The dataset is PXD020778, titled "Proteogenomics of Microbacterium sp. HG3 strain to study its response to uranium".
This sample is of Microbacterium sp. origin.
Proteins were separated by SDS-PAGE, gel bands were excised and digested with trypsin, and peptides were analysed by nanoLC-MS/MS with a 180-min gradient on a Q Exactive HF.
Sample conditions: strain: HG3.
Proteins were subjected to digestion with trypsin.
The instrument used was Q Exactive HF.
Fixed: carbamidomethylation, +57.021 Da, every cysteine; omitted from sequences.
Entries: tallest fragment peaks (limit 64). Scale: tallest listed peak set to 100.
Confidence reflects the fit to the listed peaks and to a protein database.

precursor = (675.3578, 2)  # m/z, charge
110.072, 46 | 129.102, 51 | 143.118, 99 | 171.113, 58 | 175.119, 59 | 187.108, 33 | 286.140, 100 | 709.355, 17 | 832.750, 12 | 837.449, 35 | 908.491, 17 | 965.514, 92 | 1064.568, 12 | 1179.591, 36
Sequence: GIDVGAKEEIYR
Confidence in the match: 99%
Modified residues: none
Precursor mass error: +1.8 ppm
Share of listed intensity explained: 79%
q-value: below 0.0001
From protein: Sugar ABC transporter ATP-binding protein (NMQ05_16050, A0ACD4B5C2)
Peak labels: a2 143.118, b2 171.113, y1 175.119, b3 286.140, y5 709.355, y6 837.449, y7 908.491, y8 965.514, y9 1064.568, y10 1179.591